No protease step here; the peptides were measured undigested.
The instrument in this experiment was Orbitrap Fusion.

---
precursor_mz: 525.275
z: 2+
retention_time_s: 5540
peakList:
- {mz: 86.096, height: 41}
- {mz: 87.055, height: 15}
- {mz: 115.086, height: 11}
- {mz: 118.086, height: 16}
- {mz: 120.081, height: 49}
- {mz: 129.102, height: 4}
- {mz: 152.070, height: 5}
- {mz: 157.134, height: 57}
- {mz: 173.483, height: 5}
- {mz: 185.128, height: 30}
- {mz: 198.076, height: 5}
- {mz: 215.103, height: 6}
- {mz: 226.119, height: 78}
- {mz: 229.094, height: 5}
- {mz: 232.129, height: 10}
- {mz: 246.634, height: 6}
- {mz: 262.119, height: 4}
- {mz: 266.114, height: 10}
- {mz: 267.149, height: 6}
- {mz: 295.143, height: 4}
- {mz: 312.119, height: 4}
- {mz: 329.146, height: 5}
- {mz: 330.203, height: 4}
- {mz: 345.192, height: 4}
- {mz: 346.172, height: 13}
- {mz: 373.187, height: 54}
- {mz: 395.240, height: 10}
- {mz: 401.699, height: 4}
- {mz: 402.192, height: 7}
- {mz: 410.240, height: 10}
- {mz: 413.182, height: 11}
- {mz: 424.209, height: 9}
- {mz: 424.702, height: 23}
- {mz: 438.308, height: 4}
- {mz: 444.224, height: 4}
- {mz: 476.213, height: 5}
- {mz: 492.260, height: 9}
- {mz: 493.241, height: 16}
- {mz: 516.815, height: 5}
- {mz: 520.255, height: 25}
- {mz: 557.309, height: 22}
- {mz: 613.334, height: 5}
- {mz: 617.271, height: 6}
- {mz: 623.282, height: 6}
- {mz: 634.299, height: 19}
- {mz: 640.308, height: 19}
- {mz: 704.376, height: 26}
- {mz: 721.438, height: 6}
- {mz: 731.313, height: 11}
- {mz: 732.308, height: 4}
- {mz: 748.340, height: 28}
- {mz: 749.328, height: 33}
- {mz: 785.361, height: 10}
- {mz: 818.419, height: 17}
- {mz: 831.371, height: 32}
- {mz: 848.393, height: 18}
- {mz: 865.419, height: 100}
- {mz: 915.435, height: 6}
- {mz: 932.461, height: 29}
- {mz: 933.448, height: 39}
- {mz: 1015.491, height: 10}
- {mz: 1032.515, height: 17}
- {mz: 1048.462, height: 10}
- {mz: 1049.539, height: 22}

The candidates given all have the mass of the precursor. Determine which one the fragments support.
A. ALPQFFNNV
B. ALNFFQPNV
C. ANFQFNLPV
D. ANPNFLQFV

Selected: A, ALPQFFNNV. Matches (b and y ions) = 12 for A, 6 for B, 2 for C and 2 for D.

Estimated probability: 0.99
Identified fragments: 86.10 -> imm L/I, 87.06 -> imm N, 118.09 -> y1, 120.08 -> imm F, 157.13 -> a2, 185.13 -> b2, 215.10 -> y2-NH3, 226.12 -> int. PQ, 229.09 -> int. NN, 232.13 -> y2, 262.12 -> int. FN, 267.15 -> int. FF-CO, 295.14 -> int. FF, 329.15 -> y3-NH3, 346.17 -> y3, 373.19 -> int. PQF, 410.24 -> b4, 476.21 -> y4-NH3, 493.24 -> y4, 520.26 -> int. PQFF, 557.31 -> b5, 623.28 -> y5-NH3, 634.30 -> int. PQFFN, 640.31 -> y5, 704.38 -> b6, 748.34 -> int. PQFFNN, 818.42 -> b7, 848.39 -> y7-NH3, 865.42 -> y7, 915.44 -> b8-NH3, 932.46 -> b8, 1049.54 -> p